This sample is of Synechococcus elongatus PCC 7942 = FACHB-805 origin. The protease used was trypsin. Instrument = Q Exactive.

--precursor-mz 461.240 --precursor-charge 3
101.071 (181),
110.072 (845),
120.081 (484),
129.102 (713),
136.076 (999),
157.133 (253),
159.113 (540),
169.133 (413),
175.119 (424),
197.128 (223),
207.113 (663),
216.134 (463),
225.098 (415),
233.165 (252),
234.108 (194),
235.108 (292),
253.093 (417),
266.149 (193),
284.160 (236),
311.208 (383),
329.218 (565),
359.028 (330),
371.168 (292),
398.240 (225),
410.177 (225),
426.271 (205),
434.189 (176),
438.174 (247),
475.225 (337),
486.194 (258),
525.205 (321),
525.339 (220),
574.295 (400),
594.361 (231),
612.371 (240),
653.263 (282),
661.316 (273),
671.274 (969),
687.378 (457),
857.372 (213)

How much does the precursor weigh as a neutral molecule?
1380.698 Da = 3 × (m/z − 1.00728).

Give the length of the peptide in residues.
A total of 13 residues.

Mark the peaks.
* 234.108 = y_2
* 371.168 = y_3
* 486.194 = y_4
* 671.274 = y_6
* 857.372 = y_8
* 216.134 = b_2
* 329.218 = b_3
* 426.271 = b_4
* 525.339 = b_5
* 612.371 = b_6
* 653.263 = y_6-H2O
* 311.208 = b_3-H2O
* 594.361 = b_6-H2O
* 266.149 = internal-PVS-H2O
* 284.160 = internal-PVS
* 438.174 = internal-GQDH
* 101.071 = imm(Q)
* 110.072 = imm(H)

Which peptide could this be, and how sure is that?
- SKIPVSVGQDHSQ: 99%

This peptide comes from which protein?
DUF4079 domain-containing protein (Synpcc7942_0465, Q31R22), residues 45 to 57; the same sequence is also encoded elsewhere (other genes: 1).